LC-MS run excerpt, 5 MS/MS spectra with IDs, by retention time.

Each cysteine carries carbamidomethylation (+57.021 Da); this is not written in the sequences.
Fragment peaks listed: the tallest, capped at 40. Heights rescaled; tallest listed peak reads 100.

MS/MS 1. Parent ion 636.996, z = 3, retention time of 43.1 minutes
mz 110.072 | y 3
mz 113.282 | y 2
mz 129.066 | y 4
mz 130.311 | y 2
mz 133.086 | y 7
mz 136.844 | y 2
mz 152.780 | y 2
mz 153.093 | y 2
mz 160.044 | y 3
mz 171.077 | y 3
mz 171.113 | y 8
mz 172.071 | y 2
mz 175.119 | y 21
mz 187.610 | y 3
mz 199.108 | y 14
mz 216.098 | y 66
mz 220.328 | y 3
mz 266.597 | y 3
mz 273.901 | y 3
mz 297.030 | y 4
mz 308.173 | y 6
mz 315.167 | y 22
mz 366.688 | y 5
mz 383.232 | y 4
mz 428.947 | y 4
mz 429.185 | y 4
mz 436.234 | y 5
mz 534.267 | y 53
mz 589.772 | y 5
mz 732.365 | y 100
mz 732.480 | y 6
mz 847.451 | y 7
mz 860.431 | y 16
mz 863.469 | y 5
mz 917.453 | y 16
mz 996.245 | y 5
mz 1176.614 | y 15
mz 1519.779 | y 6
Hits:
- TNVLGHLQQGGAPTPFDR as its M+1 isotope (0.90)
From protein: ATP-dependent 6-phosphofructokinase, liver type (PFKL, P17858)
Annotated peaks:
110.072	imm H
129.066	internal GA
171.113	internal LG
175.119	y1
199.108	internal PT
216.098	b2
308.173	internal LGH
315.167	b3
366.688	y6 2+
436.234	internal GHLQ
534.267	y4
732.365	y6
860.431	y8
863.469	b8
917.453	y9
1176.614	b12

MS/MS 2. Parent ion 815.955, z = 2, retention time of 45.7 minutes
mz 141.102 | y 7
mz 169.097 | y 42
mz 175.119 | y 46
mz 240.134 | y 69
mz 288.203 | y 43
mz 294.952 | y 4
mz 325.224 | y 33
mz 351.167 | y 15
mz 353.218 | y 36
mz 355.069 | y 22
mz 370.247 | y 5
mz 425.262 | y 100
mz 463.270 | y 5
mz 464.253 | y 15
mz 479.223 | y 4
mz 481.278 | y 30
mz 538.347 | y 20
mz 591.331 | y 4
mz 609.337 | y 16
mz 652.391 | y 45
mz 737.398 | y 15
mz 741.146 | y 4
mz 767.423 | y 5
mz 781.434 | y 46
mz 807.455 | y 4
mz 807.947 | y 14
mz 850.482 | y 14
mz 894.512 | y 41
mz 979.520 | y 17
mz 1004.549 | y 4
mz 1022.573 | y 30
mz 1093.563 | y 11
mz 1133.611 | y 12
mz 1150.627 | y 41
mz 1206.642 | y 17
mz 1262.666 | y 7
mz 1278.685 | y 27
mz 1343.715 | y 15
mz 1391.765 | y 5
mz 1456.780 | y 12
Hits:
- PAALQQQLENIHLR (0.99)
From protein: COMM domain-containing protein 10 (COMMD10, Q9Y6G5)
Annotated peaks:
141.102	a2
169.097	b2
175.119	y1
240.134	b3
288.203	y2
325.224	a4
353.218	b4
425.262	y3
463.270	b5-H2O
464.253	b5-NH3
481.278	b5
538.347	y4
591.331	b6-H2O
609.337	b6
652.391	y5
737.398	b7
767.423	y13 2+
781.434	y6
807.455	p-NH3 2+
850.482	b8
894.512	y7
979.520	b9
1004.549	y8-H2O
1022.573	y8
1093.563	b10
1133.611	y9-NH3
1150.627	y9
1206.642	b11
1278.685	y10
1343.715	b12
1391.765	y11
1456.780	b13

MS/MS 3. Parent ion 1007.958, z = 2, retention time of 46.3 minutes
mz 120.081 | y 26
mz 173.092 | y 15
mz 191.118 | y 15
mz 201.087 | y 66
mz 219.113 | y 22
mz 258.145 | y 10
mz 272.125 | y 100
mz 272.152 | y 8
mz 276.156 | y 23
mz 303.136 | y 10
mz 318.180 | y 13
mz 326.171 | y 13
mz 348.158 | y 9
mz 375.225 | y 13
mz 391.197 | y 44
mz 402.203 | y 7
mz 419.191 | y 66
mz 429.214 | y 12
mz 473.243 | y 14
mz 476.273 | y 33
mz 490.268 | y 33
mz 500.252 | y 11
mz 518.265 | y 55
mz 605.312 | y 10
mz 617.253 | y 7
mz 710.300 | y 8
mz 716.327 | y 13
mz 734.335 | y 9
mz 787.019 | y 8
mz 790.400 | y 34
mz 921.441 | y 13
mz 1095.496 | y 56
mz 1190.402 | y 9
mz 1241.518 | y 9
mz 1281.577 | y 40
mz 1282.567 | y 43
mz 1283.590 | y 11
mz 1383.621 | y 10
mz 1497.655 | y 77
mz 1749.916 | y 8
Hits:
- AEAFVN[+0.9840]TWSSMGQETVEK (0.99)
From protein: COMM domain-containing protein 10 (COMMD10, Q9Y6G5)
Annotated peaks:
120.081	imm F
173.092	a2
191.118	internal AF-CO
201.087	b2
219.113	internal AF
258.145	y2-H2O
272.125	b3
276.156	y2
318.180	internal AFV
348.158	internal EAF
375.225	y3
391.197	a4
419.191	b4
476.273	y4
490.268	a5
500.252	b5-H2O
518.265	b5
605.312	y5
716.327	b7-H2O
734.335	b7
790.400	y7
921.441	y8
1095.496	y10
1281.577	y11
1497.655	y13

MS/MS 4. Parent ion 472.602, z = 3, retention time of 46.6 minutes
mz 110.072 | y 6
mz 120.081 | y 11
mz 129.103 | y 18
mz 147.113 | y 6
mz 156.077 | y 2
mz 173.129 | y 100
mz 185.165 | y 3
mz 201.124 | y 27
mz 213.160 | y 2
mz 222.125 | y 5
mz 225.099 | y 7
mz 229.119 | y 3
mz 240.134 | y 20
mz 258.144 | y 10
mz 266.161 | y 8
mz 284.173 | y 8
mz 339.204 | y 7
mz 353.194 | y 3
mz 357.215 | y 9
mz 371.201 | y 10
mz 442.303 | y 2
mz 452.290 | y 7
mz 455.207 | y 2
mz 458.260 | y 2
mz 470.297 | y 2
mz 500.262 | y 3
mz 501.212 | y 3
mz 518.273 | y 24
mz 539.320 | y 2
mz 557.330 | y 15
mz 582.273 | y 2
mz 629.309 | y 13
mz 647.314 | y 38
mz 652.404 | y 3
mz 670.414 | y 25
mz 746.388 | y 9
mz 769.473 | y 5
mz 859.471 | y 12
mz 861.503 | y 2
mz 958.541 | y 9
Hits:
- SLEKVLVEFSHK (0.99)
From protein: COMM domain-containing protein 10 (COMMD10, Q9Y6G5)
Annotated peaks:
110.072	imm H
120.081	imm F
129.103	y1-H2O
147.113	y1
173.129	a2
185.165	internal VL-CO
201.124	b2
213.160	internal VL
225.099	internal SH
229.119	internal VE
240.134	internal EK-H2O
258.144	internal EK
266.161	y2-H2O
284.173	y2
339.204	internal EKV-H2O
353.194	y3-H2O
357.215	internal EKV
371.201	y3
458.260	b4
470.297	internal LEKV
500.262	y4-H2O
501.212	internal EFSH
518.273	y4
539.320	b5-H2O
557.330	b5
629.309	y5-H2O
647.314	y5
652.404	b6-H2O
670.414	b6
746.388	y6
769.473	b7
859.471	y7
958.541	y8

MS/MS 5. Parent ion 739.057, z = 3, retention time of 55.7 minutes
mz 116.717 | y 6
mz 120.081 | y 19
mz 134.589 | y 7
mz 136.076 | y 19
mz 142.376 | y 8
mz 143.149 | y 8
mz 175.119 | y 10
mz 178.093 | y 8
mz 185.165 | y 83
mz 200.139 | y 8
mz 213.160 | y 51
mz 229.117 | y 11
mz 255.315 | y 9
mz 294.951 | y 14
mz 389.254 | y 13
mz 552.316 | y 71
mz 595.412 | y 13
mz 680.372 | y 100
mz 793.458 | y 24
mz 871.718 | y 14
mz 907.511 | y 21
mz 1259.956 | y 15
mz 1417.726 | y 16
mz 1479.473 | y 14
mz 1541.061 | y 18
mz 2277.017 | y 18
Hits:
- VLYETYHGVFVNIQYTLR (0.90)
From protein: Vacuolar protein sorting-associated protein 26C (VPS26C, O14972)
Annotated peaks:
120.081	imm F
136.076	imm Y
175.119	y1
185.165	a2
213.160	b2
389.254	y3
552.316	y4
680.372	y5
793.458	y6
907.511	y7

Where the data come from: organism=Homo sapiens. Digestion enzyme: trypsin. Fragmentation type: HCD.